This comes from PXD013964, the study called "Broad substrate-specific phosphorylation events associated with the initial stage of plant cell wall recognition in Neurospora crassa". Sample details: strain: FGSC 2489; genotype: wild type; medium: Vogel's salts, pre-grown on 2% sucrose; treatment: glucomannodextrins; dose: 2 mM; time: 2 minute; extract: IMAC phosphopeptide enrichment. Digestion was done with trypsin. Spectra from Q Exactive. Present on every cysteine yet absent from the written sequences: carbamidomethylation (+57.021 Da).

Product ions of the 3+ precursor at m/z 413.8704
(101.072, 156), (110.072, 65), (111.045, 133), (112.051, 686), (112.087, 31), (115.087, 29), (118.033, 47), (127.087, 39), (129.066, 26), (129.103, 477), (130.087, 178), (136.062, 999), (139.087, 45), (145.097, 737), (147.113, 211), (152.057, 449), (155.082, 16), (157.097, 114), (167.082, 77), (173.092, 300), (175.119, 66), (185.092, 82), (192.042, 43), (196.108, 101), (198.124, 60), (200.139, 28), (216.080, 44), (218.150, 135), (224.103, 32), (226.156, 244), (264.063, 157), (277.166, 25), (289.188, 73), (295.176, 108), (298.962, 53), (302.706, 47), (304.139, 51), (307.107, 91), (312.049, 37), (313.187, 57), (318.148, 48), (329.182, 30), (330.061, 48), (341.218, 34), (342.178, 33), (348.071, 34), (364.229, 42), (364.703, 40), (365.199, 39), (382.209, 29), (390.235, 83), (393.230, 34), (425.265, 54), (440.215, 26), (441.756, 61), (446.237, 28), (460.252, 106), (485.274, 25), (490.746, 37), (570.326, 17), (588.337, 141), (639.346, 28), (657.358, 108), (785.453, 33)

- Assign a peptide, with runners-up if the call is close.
  TASPKS[Phospho]PTTAAK
Probability: 99%

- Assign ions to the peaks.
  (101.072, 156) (?), (110.072, 65) (?), (111.045, 133) (?), (112.051, 686) (?), (112.087, 31) (?), (115.087, 29) (?), (118.033, 47) (?), (127.087, 39) (?), (129.066, 26) (?), (129.103, 477) (y1-H2O), (130.087, 178) (y1-NH3), (136.062, 999) (?), (139.087, 45) (?), (145.097, 737) (y3++), (147.113, 211) (y1), (152.057, 449) (?), (155.082, 16) (b2-H2O), (157.097, 114) (?), (167.082, 77) (?), (173.092, 300) (b2), (175.119, 66) (?), (185.092, 82) (?), (192.042, 43) (?), (196.108, 101) (?), (198.124, 60) (?), (200.139, 28) (y2-H2O), (216.080, 44) (?), (218.150, 135) (y2), (224.103, 32) (?), (226.156, 244) (?), (264.063, 157) (?), (277.166, 25) (?), (289.188, 73) (y3), (295.176, 108) (internal-SPK-H2O), (298.962, 53) (?), (302.706, 47) (?), (304.139, 51) (?), (307.107, 91) (?), (312.049, 37) (?), (313.187, 57) (internal-SPK), (318.148, 48) (?), (329.182, 30) (y7-H3PO4++), (330.061, 48) (?), (341.218, 34) (?), (342.178, 33) (?), (348.071, 34) (?), (364.229, 42) (?), (364.703, 40) (?), (365.199, 39) (?), (382.209, 29) (?), (390.235, 83) (y4), (393.230, 34) (y8-H3PO4++), (425.265, 54) (?), (440.215, 26) (?), (441.756, 61) (y9-H3PO4++), (446.237, 28) (?), (460.252, 106) (?), (485.274, 25) (b5), (490.746, 37) (y9++), (570.326, 17) (y6-H2O), (588.337, 141) (y6), (639.346, 28) (?), (657.358, 108) (y7-H3PO4), (785.453, 33) (y8-H3PO4)

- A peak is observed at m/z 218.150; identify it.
  You are looking at y2 at m/z 218.150, which corresponds to the last 2 residues (AK), charge 1+.

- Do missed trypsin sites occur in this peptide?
  It contains 1, located after K5.

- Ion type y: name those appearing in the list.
  y1, y2, y3, y4, y6 and y9.